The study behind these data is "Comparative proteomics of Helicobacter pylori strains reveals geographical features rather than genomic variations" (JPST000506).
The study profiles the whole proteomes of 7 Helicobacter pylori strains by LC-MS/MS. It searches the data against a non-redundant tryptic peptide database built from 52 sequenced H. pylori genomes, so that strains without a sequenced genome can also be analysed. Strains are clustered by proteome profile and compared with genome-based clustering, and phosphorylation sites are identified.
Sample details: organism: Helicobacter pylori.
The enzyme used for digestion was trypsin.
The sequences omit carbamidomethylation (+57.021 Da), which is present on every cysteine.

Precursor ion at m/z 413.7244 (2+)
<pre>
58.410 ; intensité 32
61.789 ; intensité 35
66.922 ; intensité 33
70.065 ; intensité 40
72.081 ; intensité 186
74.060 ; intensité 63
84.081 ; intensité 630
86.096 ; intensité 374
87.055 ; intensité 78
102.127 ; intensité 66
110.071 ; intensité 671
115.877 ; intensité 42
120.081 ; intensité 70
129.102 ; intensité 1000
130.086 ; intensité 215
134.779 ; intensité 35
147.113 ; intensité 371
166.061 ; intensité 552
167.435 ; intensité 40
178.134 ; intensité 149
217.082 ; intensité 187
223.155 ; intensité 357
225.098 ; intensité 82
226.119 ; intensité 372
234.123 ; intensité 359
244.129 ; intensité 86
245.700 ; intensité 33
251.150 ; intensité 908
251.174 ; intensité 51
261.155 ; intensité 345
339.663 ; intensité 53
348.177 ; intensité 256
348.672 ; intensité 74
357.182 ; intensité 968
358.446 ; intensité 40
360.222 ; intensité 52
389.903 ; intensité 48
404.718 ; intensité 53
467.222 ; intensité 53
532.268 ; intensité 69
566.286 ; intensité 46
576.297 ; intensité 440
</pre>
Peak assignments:
m/z 129.102: y1-H2O
m/z 357.182: y6++
m/z 251.150: b2
m/z 110.071: imm H
m/z 84.081: imm K-NH3
m/z 576.297: y5
m/z 86.096: imm L/I
m/z 147.113: y1
m/z 223.155: a2
m/z 261.155: y2
m/z 348.177: y6-H2O++
m/z 130.086: y1-NH3
m/z 217.082: internal SE
m/z 72.081: imm V
m/z 244.129: y2-NH3
m/z 225.098: internal HS
m/z 87.055: imm N
m/z 348.672: y6-NH3++
m/z 404.718: parent-H2O++
m/z 467.222: b4
m/z 360.222: y3
m/z 566.286: b5
Likeliest peptide: LHSEVNK
Match confidence: 95%
PTMs: none
Precursor mass error: -0.3 ppm
Explained intensity: 77%
Backbone bonds with an ion: 5 of 6
Source protein: Acetyl-coenzyme A synthetase (acsA, O25686)
Protein's organism: Helicobacter pylori
Neutral mass: 825.434 Da
Residues the ladder does not order: S3-E4